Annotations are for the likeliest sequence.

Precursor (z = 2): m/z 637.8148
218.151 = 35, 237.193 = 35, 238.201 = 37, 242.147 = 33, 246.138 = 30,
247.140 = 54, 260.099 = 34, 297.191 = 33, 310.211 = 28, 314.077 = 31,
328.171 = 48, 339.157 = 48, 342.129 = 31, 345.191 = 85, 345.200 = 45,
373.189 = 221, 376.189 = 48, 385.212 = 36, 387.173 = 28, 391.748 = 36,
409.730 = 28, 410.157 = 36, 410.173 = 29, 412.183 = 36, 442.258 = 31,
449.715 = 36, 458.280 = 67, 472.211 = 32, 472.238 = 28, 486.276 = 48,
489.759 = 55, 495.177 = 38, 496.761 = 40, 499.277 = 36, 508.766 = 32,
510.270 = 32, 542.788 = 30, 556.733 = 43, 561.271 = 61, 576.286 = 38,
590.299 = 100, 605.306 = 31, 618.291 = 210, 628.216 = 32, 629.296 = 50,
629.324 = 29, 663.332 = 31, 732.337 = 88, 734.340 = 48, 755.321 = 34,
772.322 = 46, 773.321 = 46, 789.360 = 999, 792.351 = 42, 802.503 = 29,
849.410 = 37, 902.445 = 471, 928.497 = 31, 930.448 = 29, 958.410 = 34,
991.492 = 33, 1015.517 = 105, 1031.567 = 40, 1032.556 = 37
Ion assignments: 373.189 (b4), 458.280 (a5), 486.276 (b5), 561.271 (y5), 618.291 (y6), 629.296 (precursor-NH3^2+), 732.337 (y7), 772.322 (y8-NH3), 773.321 (y8-NH3 iso1), 789.360 (y8), 902.445 (y9), 1015.517 (y10)
Candidates, best first:
* GAMLIGNGPDAMK	99%
Modified residues: none | Elemental formula: C53H91N15O17S2 | Mass error: -0.7 ppm | Share of listed intensity explained: 55% | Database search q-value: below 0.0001 | Species: Brucella abortus | Measured neutral mass: 1273.615 Da | Residues the ladder does not order: G1-M3, P9-K13

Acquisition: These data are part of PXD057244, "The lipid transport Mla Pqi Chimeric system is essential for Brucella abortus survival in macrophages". Organism(s): Brucella abortus. Conditions of this sample: material: cell lysate; extract: Strep-tag affinity pull-down of MpcA (MagStrep XT beads). Protein digestion was performed with trypsin. Acquired on timsTOF Pro.